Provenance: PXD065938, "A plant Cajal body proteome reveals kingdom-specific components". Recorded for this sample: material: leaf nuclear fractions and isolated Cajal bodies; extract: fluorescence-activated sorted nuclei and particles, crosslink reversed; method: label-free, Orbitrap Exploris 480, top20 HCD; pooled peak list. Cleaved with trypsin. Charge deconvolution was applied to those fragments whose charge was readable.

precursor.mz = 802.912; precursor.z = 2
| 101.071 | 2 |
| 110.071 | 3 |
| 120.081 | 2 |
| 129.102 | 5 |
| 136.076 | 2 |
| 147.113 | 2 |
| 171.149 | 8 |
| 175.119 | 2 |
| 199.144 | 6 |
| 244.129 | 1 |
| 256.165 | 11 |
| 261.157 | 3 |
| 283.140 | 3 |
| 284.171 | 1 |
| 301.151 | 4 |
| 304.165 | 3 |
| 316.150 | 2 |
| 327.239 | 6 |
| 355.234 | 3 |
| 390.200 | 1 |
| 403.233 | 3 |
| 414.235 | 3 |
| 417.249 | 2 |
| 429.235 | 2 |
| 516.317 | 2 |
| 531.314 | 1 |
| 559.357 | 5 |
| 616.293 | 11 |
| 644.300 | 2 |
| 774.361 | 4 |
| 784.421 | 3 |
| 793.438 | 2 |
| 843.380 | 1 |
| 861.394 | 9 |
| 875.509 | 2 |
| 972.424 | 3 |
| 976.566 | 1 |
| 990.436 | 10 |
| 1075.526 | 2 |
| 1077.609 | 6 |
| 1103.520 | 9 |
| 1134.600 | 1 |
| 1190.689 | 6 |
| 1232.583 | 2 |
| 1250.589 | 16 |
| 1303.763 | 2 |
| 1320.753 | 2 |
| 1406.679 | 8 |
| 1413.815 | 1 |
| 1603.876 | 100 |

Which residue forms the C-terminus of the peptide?
That is lysine (K).

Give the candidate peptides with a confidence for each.
VVGVFLESGTPEENK
Estimated probability: 0.99

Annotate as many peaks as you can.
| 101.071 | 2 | ?
| 110.071 | 3 | ?
| 120.081 | 2 | imm F
| 129.102 | 5 | y1-H2O
| 136.076 | 2 | ?
| 147.113 | 2 | y1
| 171.149 | 8 | a2
| 175.119 | 2 | ?
| 199.144 | 6 | b2
| 244.129 | 1 | y2-NH3
| 256.165 | 11 | b3
| 261.157 | 3 | y2
| 283.140 | 3 | ?
| 284.171 | 1 | ?
| 301.151 | 4 | ?
| 304.165 | 3 | int. GVF
| 316.150 | 2 | ?
| 327.239 | 6 | a4
| 355.234 | 3 | b4
| 390.200 | 1 | y3
| 403.233 | 3 | int. VGVF
| 414.235 | 3 | ?
| 417.249 | 2 | int. GVFL
| 429.235 | 2 | ?
| 516.317 | 2 | ?
| 531.314 | 1 | ?
| 559.357 | 5 | ?
| 616.293 | 11 | y5
| 644.300 | 2 | ?
| 774.361 | 4 | y7
| 784.421 | 3 | ?
| 793.438 | 2 | ?
| 843.380 | 1 | y8-H2O
| 861.394 | 9 | y8
| 875.509 | 2 | ?
| 972.424 | 3 | y9-H2O
| 976.566 | 1 | ?
| 990.436 | 10 | y9
| 1075.526 | 2 | ?
| 1077.609 | 6 | ?
| 1103.520 | 9 | y10
| 1134.600 | 1 | ?
| 1190.689 | 6 | ?
| 1232.583 | 2 | y11-H2O
| 1250.589 | 16 | y11
| 1303.763 | 2 | ?
| 1320.753 | 2 | ?
| 1406.679 | 8 | y13
| 1413.815 | 1 | ?
| 1603.876 | 100 | ?